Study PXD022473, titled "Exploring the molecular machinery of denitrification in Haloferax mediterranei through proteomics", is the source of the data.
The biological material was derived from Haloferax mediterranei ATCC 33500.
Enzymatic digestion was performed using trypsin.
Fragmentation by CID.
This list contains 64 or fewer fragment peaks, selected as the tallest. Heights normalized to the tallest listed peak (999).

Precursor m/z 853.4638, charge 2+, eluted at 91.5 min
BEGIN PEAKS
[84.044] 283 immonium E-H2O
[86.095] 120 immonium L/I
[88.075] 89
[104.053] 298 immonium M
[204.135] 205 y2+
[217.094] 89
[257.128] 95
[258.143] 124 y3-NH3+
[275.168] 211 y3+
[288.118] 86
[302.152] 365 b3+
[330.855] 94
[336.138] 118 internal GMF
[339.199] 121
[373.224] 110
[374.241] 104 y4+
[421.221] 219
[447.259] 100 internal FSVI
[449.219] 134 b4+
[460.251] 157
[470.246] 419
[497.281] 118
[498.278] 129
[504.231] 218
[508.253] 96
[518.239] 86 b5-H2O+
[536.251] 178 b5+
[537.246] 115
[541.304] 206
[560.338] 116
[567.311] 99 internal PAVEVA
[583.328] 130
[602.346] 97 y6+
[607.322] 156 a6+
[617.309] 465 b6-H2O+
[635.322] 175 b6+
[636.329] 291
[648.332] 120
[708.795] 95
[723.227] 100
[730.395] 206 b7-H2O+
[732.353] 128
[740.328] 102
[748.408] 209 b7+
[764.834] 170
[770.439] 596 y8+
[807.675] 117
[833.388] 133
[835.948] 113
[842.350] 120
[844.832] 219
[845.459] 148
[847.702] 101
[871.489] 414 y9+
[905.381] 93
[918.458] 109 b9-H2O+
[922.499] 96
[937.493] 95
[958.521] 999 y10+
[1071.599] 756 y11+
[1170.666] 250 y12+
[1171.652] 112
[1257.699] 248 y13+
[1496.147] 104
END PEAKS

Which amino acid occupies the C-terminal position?
K, lysine.

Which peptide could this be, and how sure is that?
1) LGMFSVISTPAVEVAGK (99%)

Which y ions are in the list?
y2, y3, y4, y6, y8, y9, y10, y11, y12 and y13.

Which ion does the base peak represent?
Ion: y10+. m/z: 958.521. Corresponds to the last 10 residues (STPAVEVAGK), charge 1+.